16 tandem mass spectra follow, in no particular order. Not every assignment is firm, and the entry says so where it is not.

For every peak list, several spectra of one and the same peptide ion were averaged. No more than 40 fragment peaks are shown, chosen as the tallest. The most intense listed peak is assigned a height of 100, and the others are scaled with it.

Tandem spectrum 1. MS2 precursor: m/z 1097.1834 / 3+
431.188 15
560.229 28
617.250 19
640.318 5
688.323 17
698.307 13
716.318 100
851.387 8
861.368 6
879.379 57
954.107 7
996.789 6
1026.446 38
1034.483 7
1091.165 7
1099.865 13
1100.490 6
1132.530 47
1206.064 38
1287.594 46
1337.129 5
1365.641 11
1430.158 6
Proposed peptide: GMLEEGVYFAPSQFEAGFTSLAHTSQDIEK, low, 60%
Matched peaks: 716.32 b7, 879.38 b8, 1132.53 y21++, 1287.59 y23++, 1206.06 y22++, 1026.45 b9, 560.23 b5, 617.25 b6, 688.32 a7, 431.19 b4, 698.31 b7-H2O, 1365.64 y25++, 851.39 a8, 1034.48 y28+++, 1091.17 precursor-H2O+++, 996.79 y27+++, 861.37 b8-H2O, 1430.16 y26++, 1337.13 y24++

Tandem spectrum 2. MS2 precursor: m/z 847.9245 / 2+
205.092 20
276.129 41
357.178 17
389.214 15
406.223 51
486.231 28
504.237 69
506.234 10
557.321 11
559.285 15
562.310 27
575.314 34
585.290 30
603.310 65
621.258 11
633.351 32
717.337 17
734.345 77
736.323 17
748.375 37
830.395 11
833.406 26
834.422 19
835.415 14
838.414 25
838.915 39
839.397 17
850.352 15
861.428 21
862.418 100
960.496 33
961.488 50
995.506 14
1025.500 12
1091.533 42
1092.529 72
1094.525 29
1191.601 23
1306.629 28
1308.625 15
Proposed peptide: FGALDVMVNN[Deamidated]AGVTGTK, fairly high, 90%; alternatively FGALDVMVN[Deamidated]NAGVTGTK, very low, 5%
Matched peaks, assuming the first: 862.42 y9, 734.35 b7, 1092.53 y11, 504.24 b5, 603.31 b6, 406.22 y4, 961.49 y10, 276.13 b3, 838.92 precursor-H2O++, 748.38 y8, 575.31 a6, 633.35 y7, 585.29 b6-H2O, 486.23 b5-H2O, 1306.63 y13, 562.31 y6, 833.41 b8, 1191.60 y12, 205.09 b2, 834.42 b8 iso1, 839.40 precursor-NH3++, 357.18 internal GALD, 389.21 b4, 835.42 b8 iso2

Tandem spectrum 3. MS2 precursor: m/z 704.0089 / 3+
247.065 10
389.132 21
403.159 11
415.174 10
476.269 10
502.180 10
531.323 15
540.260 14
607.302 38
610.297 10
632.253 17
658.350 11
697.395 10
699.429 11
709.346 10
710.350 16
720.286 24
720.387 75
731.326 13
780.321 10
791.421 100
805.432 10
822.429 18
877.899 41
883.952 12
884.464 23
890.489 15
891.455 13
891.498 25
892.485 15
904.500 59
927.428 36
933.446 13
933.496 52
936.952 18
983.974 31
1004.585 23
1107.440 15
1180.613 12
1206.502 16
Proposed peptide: EYNAQNTDGNVIAIMLDTK, fairly high, 90%
Matched peaks: 791.42 y7, 720.39 y6, 904.50 y8, 607.30 y5, 720.29 b6, 389.13 b3-H2O, 1206.50 b11, 1107.44 b10, 476.27 y4

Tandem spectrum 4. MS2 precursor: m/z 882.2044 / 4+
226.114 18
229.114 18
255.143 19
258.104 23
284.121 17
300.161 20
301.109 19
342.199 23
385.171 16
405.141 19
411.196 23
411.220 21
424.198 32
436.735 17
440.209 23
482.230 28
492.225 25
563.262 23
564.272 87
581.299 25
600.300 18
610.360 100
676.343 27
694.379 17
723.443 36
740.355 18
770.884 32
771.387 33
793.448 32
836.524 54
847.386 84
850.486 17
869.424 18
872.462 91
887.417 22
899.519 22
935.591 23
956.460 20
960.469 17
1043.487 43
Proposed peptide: EGAVTGGPAFIQAVGDQILDATVSENLPVLATDEK, low, 60%
Matched peaks: 872.46 y8, 676.34 y6, 492.23 y4, 342.20 internal ILD, 563.26 y5, 440.21 b5-H2O, 258.10 b3, 887.42 b10, 301.11 internal GDQ, 226.11 internal GPA, 740.36 b9, 436.74 y8++

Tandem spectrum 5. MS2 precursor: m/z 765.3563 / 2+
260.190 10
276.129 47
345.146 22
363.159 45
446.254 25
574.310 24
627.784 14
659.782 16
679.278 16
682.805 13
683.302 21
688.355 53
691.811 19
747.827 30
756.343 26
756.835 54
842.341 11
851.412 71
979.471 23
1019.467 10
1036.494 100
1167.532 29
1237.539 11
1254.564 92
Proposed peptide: FQSMGQYNQGELK, high, 99%
Matched peaks: 1036.49 y9, 1254.56 y11, 851.41 y7, 756.84 precursor-NH3++, 688.36 y6, 276.13 b2, 363.16 b3, 1167.53 y10, 756.34 precursor-H2O++, 446.25 y4, 574.31 y5, 979.47 y8, 345.15 b3-H2O, 683.30 y12-NH3++, 691.81 y12++, 679.28 b6, 627.78 y11++, 682.81 y12-H2O++, 842.34 b7, 1237.54 y11-NH3, 260.19 y2, 1019.47 y9-NH3

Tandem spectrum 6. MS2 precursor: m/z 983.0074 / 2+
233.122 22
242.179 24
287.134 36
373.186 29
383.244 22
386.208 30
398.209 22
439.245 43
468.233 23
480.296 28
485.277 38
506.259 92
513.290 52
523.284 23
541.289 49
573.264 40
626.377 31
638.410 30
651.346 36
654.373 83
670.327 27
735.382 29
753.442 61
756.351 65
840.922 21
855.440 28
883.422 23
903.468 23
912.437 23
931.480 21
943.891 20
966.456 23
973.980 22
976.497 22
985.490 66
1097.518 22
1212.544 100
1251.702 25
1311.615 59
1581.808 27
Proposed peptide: GLDVGVLVN[Deamidated]NAGVSYPYAR, fairly high, 85%
Matched peaks: 1212.54 y11, 506.26 y4, 654.37 b7, 756.35 y6, 753.44 b8, 1311.62 y12, 513.29 a6, 541.29 b6, 626.38 a7, 855.44 y7, 912.44 y8, 523.28 b6-H2O, 966.46 y9-NH3, 973.98 precursor-H2O++, 1097.52 y10

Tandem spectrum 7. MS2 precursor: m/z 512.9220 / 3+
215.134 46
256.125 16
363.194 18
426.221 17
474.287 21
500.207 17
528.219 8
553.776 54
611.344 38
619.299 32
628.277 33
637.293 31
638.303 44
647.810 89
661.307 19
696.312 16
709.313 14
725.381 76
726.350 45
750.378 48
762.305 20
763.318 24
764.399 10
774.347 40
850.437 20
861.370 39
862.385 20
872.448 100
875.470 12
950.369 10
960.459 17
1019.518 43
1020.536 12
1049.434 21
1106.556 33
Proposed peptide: ELGMSFFNHEVVK, high, 99%
Matched peaks: 872.45 y7, 647.81 y11++, 725.38 y6, 553.78 y9++, 215.13 a2, 1019.52 y8, 611.34 y5, 1106.56 y9, 619.30 y10++, 637.29 b11-H2O++, 474.29 y4, 363.19 y6++, 500.21 b5-H2O, 1020.54 y8 iso1, 528.22 internal FNHE

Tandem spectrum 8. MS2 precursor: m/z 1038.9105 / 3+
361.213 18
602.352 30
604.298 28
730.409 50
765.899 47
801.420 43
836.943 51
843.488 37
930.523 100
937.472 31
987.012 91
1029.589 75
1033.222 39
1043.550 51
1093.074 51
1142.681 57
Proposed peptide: GGHAALPHHTIDPILAASNVIVSLQQLVSR, fairly high, 90%
Matched peaks: 930.52 y8, 987.01 b20++, 1029.59 y9, 1142.68 y10, 1093.07 b22++, 836.94 b17++, 1043.55 b21++, 730.41 y6, 765.90 b15++, 801.42 b16++, 1033.22 precursor-NH3+++, 843.49 y7, 937.47 b19++, 602.35 y5, 361.21 y3

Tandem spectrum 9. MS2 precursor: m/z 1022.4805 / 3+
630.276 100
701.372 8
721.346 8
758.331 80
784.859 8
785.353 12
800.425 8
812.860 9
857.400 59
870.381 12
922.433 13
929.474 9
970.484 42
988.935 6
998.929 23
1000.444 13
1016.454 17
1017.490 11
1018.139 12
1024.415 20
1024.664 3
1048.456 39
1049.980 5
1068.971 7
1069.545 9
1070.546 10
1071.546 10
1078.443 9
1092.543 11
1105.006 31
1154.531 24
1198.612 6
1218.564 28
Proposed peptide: GQRPVYVEYGM[Oxidation]DGVGDEGAVLVQPDADGR, fairly high, 90%
Matched peaks: 630.28 y6, 758.33 y7, 857.40 y8, 970.48 y9, 1048.46 b20++, 1105.01 b21++, 1218.56 b23++, 1154.53 b22++, 998.93 b19++, 1016.45 precursor-H2O+++, 870.38 b16++, 1092.54 b9, 1071.55 y10 iso2, 1070.55 y10 iso1, 1069.55 y10, 929.47 b8, 812.86 b15++, 701.37 b6, 800.43 b7, 721.35 y14++, 1068.97 y21++

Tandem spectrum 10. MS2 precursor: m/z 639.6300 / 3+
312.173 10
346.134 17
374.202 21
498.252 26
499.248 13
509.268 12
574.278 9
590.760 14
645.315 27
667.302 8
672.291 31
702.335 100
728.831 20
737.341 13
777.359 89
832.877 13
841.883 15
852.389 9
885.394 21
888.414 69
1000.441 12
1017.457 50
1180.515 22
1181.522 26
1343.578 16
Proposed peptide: FSEPLYYEWGFWHR, high, 99%
Matched peaks: 702.34 y5, 777.36 y11++, 888.41 y6, 1017.46 y7, 672.29 y9++, 645.32 y4, 498.25 y3, 1181.52 y8 iso1, 1180.52 y8, 374.20 internal PLY, 885.39 y13++, 728.83 y10++, 346.13 b3-H2O, 1343.58 y9, 841.88 y12++, 590.76 y8++, 832.88 y12-H2O++, 737.34 b6, 499.25 y3 iso1, 312.17 y2, 574.28 b5, 852.39 internal PLYYEW

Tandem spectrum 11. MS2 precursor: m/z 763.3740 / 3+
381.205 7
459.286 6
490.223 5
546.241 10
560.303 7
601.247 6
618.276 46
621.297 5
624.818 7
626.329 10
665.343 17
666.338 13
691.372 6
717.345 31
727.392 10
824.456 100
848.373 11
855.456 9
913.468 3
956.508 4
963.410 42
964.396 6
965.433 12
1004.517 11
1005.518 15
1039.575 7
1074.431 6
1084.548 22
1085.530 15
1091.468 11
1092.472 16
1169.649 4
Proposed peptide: ELGVNLTLDEIQDMVQEADR, fairly high, 90%
Matched peaks: 618.28 y5, 963.41 y8, 717.35 y6, 1084.55 b10, 1091.47 y9, 848.37 y7, 546.24 y9++, 727.39 b7, 381.21 b4-H2O, 1074.43 y9-NH3, 601.25 y5-NH3, 490.22 y4

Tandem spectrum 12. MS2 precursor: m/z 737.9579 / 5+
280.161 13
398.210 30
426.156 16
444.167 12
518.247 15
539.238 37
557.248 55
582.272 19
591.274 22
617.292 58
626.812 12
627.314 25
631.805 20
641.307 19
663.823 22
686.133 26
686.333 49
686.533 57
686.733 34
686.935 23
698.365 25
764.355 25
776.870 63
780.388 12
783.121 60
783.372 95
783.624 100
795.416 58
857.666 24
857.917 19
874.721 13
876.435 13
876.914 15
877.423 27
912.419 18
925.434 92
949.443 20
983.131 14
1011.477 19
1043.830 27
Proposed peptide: GSDPSLPSVLLNSHMDSVPAEPEHWAHPPFAAHR, fairly high, 90%
Matched peaks: 925.43 y16++, 776.87 y13++, 795.42 y7, 617.29 y16+++, 686.53 y31^5 iso2, 557.25 b6, 686.33 y31^5 iso1, 539.24 b6-H2O, 686.73 y31^5 iso3, 398.21 y7++, 1043.83 y28+++, 877.42 y15++ iso1, 686.13 y31^5, 698.37 y6, 663.82 y11++, 949.44 y25+++, 1011.48 y27+++, 426.16 b5-H2O, 876.91 y15++, 518.25 y13+++, 444.17 b5

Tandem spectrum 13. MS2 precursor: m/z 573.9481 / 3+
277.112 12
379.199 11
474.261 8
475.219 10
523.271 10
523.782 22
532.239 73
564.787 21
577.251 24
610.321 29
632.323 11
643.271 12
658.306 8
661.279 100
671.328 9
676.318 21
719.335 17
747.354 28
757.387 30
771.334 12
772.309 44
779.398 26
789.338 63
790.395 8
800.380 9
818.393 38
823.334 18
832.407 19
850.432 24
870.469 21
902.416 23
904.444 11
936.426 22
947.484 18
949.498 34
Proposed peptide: FTAQEVAALQEGGNER, high, 99%
Matched peaks: 661.28 y6, 532.24 y5, 789.34 y7, 772.31 y7-NH3, 818.39 b8, 747.35 b7, 577.25 b5, 902.42 y8, 676.32 b6, 643.27 y6-H2O, 475.22 y4, 800.38 b8-H2O, 790.40 a8, 658.31 b6-H2O

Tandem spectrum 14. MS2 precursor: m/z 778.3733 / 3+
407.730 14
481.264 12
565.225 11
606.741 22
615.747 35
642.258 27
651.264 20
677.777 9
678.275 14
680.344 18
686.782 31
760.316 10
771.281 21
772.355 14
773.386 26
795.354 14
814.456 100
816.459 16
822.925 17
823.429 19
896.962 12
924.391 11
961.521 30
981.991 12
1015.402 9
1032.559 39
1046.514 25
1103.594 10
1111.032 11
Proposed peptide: EVNHMC[Carbamidomethyl]PFNTAAFPDSLAIAK, fairly high, 90%
Matched peaks: 814.46 y8, 1032.56 y10, 615.75 b10++, 686.78 b12++, 961.52 y9, 642.26 b11-H2O++, 773.39 y15-NH3++, 606.74 b10-H2O++, 771.28 b6, 651.26 b11++, 772.36 precursor-H2O+++, 678.28 b12-NH3++, 407.73 y8++, 481.26 y9++, 565.23 b9++, 760.32 b13++, 1103.59 y11, 1015.40 b8, 677.78 b12-H2O++

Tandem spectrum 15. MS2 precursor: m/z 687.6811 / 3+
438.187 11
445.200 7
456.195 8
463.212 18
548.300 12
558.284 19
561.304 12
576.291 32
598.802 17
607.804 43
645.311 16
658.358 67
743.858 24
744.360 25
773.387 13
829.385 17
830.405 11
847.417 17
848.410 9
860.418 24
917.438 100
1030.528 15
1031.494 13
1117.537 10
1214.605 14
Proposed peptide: FLDSLPSSPSIGSDPWLSR, high, 99%
Matched peaks: 917.44 y8, 658.36 y5, 607.80 y11++, 576.29 b5, 860.42 y7, 558.28 b5-H2O, 463.21 b4, 847.42 b8, 598.80 y11-H2O++, 829.39 b8-H2O, 1030.53 y9, 1214.61 y11, 1031.49 b10, 773.39 y6, 561.30 y4, 548.30 a5, 1117.54 y10, 848.41 b8 iso1, 445.20 b4-H2O

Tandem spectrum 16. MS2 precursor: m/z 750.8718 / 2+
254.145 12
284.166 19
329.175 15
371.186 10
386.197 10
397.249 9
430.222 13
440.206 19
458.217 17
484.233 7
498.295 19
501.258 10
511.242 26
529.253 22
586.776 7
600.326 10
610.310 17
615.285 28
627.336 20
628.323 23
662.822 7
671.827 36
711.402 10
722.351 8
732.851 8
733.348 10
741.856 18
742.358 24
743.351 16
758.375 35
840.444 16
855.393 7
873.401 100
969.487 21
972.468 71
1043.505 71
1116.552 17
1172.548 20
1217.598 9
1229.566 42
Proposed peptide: GTLGEAVDMETIHK, high, 99%
Matched peaks: 873.40 y7, 1043.51 y9, 972.47 y8, 1229.57 y11, 671.83 y12++, 758.38 y6, 615.29 y11++, 511.24 b6-H2O, 742.36 precursor-H2O++ iso1, 628.32 b7, 529.25 b6, 627.34 y5, 1172.55 y10, 284.17 y2, 498.30 y4, 440.21 b5-H2O, 741.86 precursor-H2O++, 610.31 b7-H2O, 458.22 b5, 743.35 b8, 329.18 b4, 430.22 a5, 254.15 b3-H2O, 371.19 internal LGEA, 501.26 a6, 600.33 a7, 397.25 y3, 722.35 y13++, 855.39 y7-H2O, 586.78 y10++, 662.82 y12-H2O++

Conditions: Organism(s): Zea mays. MS/MS fragmentation: CID.